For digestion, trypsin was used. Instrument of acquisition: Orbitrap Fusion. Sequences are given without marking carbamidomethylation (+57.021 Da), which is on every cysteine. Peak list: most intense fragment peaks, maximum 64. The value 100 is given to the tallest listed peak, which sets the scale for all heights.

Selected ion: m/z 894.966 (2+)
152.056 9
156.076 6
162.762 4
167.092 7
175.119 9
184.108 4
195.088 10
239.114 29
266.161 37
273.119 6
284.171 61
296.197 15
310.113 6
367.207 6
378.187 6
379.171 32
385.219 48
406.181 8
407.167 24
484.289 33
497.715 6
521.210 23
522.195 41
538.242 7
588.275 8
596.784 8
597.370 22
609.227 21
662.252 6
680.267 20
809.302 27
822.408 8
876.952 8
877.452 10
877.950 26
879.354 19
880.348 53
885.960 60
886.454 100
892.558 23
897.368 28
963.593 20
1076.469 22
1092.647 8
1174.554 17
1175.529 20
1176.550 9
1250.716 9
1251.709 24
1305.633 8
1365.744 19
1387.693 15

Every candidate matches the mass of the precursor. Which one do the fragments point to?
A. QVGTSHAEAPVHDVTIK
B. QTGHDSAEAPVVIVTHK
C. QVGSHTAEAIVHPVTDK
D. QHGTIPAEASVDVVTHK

QTGHDSAEAPVVIVTHK, choice B. Count of matched b and y ions: 0 for A, 13 for B, 0 for C and 5 for D.

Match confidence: very high, 99%
Identified fragments:
- y2+, 284.171
- y3+, 385.219
- y4+, 484.289
- y5+, 597.370
- y8+, 892.558
- y9+, 963.593
- y10+, 1092.647
- y12+, 1250.716
- y13+, 1365.744
- b9+, 897.368
- b10++, 497.715
- b12++, 596.784
- b13+, 1305.633
- y2-H2O+, 266.161
- y3-H2O+, 367.207
- y16-NH3++, 822.408
- b4-H2O+, 406.181
- b4-NH3+, 407.167
- b5-H2O+, 521.210
- b5-NH3+, 522.195
- b6-NH3+, 609.227
- b7-NH3+, 680.267
- b8-NH3+, 809.302
- b9-H2O+, 879.354
- b9-NH3+, 880.348
- b11-NH3+, 1076.469
- b11-H2O++, 538.242
- b12-H2O+, 1174.554
- b12-NH3+, 1175.529
- b12-NH3++, 588.275
- b14-NH3+, 1387.693
- p-H2O++, 885.960
- p-NH3++, 886.454
- GH-CO internal, 167.092
- GH internal, 195.088
- TH internal, 239.114
- PVV internal, 296.197
- GHD internal, 310.113